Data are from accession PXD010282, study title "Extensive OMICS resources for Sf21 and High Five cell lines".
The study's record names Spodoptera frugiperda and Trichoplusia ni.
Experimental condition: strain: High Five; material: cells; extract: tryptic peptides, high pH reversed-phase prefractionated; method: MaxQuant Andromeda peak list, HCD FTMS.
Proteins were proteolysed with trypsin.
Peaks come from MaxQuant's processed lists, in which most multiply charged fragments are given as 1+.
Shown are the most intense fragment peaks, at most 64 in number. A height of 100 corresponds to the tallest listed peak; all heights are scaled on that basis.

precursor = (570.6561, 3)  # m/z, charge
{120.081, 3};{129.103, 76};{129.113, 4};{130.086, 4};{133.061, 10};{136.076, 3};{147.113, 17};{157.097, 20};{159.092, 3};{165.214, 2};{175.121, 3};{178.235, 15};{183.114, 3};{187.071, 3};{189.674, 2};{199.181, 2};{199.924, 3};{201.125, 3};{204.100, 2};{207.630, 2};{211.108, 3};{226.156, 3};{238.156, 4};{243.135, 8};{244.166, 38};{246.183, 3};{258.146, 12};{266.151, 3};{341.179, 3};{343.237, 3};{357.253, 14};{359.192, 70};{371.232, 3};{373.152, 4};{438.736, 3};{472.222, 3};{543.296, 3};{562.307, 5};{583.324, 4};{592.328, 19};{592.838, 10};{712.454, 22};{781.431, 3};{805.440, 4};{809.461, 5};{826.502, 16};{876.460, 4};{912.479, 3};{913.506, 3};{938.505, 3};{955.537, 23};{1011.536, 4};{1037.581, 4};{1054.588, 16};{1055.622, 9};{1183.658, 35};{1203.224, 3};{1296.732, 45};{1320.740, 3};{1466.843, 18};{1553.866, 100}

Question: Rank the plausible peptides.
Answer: GVSGLIEVENPNRVVK
ID confidence: very strong

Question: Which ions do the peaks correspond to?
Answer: 147.113 (y1+), 246.183 (y2+), 712.454 (y6+), 826.502 (y7+), 955.537 (y8+), 1054.588 (y9+), 1183.658 (y10+), 592.328 (y10++), 1296.732 (y11+), 1466.843 (y13+), 1553.866 (y14+), 157.097 (b2+), 130.086 (y1-NH3+), 809.461 (y7-NH3+), 938.505 (y8-NH3+), 1037.581 (y9-NH3+), 583.324 (y10-H2O++), 129.103 (a2+), 243.135 (internal IE), 258.146 (internal SGL), 371.232 (internal SGLI), 129.113 (R immonium)